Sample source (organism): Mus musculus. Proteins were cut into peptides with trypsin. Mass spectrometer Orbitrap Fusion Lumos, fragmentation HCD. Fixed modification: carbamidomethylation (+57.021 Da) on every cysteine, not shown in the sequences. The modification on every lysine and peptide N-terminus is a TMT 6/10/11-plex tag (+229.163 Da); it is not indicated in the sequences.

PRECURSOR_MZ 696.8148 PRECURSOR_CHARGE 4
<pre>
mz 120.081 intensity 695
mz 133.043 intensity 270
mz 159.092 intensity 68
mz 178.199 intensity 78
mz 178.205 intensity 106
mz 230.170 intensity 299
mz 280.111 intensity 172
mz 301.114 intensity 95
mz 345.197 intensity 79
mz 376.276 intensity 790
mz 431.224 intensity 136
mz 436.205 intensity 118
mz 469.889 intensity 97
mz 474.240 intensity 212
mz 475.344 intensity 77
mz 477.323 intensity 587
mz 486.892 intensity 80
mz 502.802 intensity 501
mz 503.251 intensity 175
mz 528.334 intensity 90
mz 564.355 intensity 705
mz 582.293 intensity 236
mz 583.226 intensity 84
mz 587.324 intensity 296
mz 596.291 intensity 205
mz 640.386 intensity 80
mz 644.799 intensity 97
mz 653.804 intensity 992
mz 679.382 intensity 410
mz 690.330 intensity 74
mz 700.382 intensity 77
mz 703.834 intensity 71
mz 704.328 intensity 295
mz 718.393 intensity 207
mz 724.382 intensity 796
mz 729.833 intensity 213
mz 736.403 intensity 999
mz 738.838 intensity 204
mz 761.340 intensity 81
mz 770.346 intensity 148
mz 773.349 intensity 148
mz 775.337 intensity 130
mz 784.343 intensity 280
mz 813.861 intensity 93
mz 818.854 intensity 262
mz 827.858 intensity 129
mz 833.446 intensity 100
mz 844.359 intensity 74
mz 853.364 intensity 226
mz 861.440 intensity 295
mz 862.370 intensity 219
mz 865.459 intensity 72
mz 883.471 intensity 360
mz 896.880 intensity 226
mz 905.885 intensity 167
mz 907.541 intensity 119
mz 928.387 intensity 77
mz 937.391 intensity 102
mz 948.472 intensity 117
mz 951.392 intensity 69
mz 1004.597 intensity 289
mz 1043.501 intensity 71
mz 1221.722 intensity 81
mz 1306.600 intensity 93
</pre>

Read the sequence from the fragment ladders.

The precursor ion at m/z 696.8148 carries charge 4+, so its neutral mass is 2783.230 Da.

y series, C-terminal residue first, counted from water plus a proton (19.018):
y1 376.276: +357.258 = K(+229.16)
y2 477.323: +101.047 = T
y3 564.355: +87.032 = S
y4 679.382: +115.027 = D
y5 736.403: +57.021 = G
y6 883.471: +147.068 = F
y7 1043.501: +160.030 = C(+57.02)
The last y ion falls 1740.74 short of MH+, which corresponds to unidentified residues

For the b series, read from the N-terminus and start from a proton (1.007):
b1 345.197: +344.190 = D with the terminal +229.16
b2 474.240: +129.043 = E
b3 587.324: +113.084 = L/I
b4 724.382: +137.058 = H
b5 861.440: +137.058 = H
b6 948.472: +87.032 = S
b? 1306.600: +358.128 = unidentified residues

Given the precursor mass, the b ion at 1306.600 and the y ion at 1043.501 break bonds that are 435.14 apart: unidentified residues

Result: DELHHS[358.128][435.14]CFGDSTK, incomplete where a mass is shown. L = Leu or Ile.

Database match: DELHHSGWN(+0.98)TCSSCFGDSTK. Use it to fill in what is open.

GWN(+0.98) accounts for the 358.128 gap (calc. 358.128).
TC(+57.02)SS accounts for the 435.14 gap (calc. 435.142).
The peptide's calculated mass is 2783.232 Da.

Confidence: confident
Identified fragments: 736.40 [y_5], 653.80 [b_9^2+], 724.38 [b_4], 376.28 [y_1], 564.36 [y_3], 120.08 [immonium F], 477.32 [y_2], 679.38 [y_4], 883.47 [y_6], 230.17 [tag ion], 587.32 [b_3], 861.44 [b_5], 704.33 [b_10^2+], 784.34 [b_11^2+], 133.04 [immonium C(cam)], 818.85 [b_12-H2O^2+], 862.37 [b_13-H2O^2+], 474.24 [b_2], 718.39 [y_5-H2O], 596.29 [b_8^2+], 503.25 [b_7^2+], 431.22 [b_5^2+], 775.34 [b_11-H2O^2+], 827.86 [b_12^2+], 436.21 [b_9^3+], 948.47 [b_6], 833.45 [a_5], 469.89 [b_10^3+], 644.80 [b_9-H2O^2+], 1306.60 [b_9], 345.20 [b_1], 865.46 [y_6-H2O], 1043.50 [y_7], 951.39 [b_14^2+], 159.09 [immonium W]